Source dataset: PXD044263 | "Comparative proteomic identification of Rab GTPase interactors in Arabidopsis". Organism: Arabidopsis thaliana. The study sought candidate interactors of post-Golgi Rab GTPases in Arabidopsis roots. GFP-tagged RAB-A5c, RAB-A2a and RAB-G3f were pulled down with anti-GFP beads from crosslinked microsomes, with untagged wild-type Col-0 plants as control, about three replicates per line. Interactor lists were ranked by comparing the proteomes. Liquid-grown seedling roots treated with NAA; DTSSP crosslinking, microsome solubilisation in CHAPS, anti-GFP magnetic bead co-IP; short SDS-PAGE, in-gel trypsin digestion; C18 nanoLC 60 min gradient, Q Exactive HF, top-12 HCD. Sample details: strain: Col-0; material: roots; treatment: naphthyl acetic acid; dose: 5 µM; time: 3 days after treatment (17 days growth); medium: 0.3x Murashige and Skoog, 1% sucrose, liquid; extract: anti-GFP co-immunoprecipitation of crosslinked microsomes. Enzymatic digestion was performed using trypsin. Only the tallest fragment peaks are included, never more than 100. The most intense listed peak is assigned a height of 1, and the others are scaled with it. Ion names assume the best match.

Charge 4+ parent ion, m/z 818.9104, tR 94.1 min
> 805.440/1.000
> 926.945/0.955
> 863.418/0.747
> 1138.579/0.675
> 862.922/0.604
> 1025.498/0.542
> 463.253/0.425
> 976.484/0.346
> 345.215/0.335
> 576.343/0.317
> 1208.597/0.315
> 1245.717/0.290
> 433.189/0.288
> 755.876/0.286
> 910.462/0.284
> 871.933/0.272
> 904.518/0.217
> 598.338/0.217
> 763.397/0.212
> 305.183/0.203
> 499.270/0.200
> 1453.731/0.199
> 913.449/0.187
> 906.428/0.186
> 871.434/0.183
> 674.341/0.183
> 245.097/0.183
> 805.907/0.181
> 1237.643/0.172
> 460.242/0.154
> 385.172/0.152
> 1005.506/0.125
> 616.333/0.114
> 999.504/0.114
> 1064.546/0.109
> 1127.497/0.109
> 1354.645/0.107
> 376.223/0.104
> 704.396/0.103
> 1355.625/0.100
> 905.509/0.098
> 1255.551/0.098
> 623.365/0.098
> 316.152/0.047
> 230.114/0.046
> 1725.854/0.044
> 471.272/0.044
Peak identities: y3 +TGK = 305.183, y4 +A = 376.223, y5 +S = 463.253, y6 +L = 576.343, y7 +Q = 704.396, y8 +T = 805.440, y9 +V = 904.518, y10 +C(+57.02) = 1064.546, y12 +GS = 1208.597, b4 = 499.270, b5 +V = 598.338, b11^2 = 674.341, b12^2 +Y = 755.876, b14^2 +VD = 862.922, b15^2 +Q = 926.945, b16^2 +V = 976.484, a4 = 471.272, internal TQ = 230.114, b14^2 13C = 863.418
Candidate sequences:
1) FTLHVYSDRLDYVDQVLGSC(+57.02)VTQLSATGK: very high
Modifications: carbamidomethylation on C20 | Theoretical neutral mass: 3271.6183 Da | Order taken from the database: F1-H4, Y6-D11, V13-D14, G18-S19, T27-K29